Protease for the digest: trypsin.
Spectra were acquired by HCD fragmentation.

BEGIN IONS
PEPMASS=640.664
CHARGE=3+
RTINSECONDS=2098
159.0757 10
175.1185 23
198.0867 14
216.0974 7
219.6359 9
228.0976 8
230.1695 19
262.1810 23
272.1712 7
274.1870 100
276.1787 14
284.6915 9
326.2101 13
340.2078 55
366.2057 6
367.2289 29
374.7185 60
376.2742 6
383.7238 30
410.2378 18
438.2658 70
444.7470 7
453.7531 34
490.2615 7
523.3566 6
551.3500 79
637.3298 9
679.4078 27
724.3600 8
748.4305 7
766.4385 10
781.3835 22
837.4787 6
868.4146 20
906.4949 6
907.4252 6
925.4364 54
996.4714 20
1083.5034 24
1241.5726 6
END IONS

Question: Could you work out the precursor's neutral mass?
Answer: Neutral mass: 1918.970 Da; formula: (m/z − 1.00728) × 3.

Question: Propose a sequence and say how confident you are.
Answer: [+229.1629]-HALQSASAGSGSFTDVR (prob. 99%)

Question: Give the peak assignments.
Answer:
159.08 → internal SA
175.12 → y1
198.09 → internal QS-18
216.10 → internal QS
219.64 → b2^2+
230.17 → intact tag
274.19 → y2
276.18 → b3^2+
340.21 → b4^2+
367.23 → b1
374.72 → b5-18^2+
383.72 → b5^2+
410.24 → b6-18^2+
438.27 → b2
453.75 → b7-18^2+
490.26 → y4
523.36 → a3
551.35 → b3
637.33 → y5
679.41 → b4
724.36 → y6
748.43 → b5-18
766.44 → b5
781.38 → y7
837.48 → b6
868.41 → y8
906.49 → b7-18
907.43 → y9-18
925.44 → y9
996.47 → y10
1083.50 → y11
1241.57 → y13

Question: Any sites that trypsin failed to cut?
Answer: No, none.